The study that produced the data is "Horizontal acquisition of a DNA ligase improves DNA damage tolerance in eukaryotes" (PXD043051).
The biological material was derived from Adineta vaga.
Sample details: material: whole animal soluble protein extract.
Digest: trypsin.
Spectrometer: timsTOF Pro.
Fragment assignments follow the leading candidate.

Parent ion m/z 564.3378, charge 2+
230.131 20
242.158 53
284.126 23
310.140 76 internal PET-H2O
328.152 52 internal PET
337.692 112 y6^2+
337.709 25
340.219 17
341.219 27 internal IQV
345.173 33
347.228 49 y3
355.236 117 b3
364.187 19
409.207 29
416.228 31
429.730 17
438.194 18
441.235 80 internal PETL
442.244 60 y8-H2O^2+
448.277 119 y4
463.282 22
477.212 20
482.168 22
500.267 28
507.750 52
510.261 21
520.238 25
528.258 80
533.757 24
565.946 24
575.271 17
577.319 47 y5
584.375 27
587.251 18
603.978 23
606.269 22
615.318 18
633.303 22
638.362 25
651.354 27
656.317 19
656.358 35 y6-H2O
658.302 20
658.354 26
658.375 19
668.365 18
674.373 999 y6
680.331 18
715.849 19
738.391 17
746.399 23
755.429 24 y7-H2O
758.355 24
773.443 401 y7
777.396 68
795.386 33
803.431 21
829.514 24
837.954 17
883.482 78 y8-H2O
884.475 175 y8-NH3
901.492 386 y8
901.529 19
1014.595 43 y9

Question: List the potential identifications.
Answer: LIQVPETLSK
P(correct): 99%
Competing matches: nothing close

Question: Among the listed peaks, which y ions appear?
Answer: y3, y4, y5, y6, y7, y8 and y9.

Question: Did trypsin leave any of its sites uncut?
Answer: Missed cleavages: none.

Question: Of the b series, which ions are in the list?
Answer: b3.